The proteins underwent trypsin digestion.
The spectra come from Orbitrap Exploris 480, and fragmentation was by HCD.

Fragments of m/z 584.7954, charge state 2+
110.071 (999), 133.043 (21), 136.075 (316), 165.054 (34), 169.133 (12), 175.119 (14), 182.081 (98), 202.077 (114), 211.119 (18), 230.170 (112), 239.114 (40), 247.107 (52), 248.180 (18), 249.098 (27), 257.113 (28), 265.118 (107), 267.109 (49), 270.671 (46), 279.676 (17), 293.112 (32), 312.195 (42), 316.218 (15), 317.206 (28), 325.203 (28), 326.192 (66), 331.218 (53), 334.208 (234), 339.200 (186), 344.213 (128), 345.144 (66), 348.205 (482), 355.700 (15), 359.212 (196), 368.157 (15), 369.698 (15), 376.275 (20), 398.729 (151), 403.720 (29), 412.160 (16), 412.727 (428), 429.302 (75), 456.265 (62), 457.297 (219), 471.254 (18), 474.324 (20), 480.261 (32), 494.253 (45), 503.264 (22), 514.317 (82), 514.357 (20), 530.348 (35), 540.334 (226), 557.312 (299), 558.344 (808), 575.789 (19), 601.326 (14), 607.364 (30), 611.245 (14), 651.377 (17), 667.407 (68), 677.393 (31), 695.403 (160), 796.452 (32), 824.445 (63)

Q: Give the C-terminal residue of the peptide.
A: Tyrosine (Y).

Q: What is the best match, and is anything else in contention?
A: [TMT6plex]-NITHEYY
Est. probability: 95%

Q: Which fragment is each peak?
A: 110.071 = imm H | 136.075 = imm Y | 182.081 = y(1) | 211.119 = internal-TH-CO | 230.170 = cleaved tag | 239.114 = internal-TH | 249.098 = internal-HE-H2O | 265.118 = internal-EY-CO | 267.109 = internal-HE | 293.112 = internal-EY | 316.218 = a(1) | 339.200 = b(4)-H2O++ | 344.213 = b(1) | 345.144 = y(2) | 348.205 = b(4)++ | 368.157 = internal-THE | 403.720 = b(5)-H2O++ | 412.727 = b(5)++ | 429.302 = a(2) | 457.297 = b(2) | 494.253 = b(6)++ | 530.348 = a(3) | 540.334 = b(3)-H2O | 558.344 = b(3) | 575.789 = precursor-H2O++ | 611.245 = y(4) | 667.407 = a(4) | 677.393 = b(4)-H2O | 695.403 = b(4) | 796.452 = a(5) | 824.445 = b(5)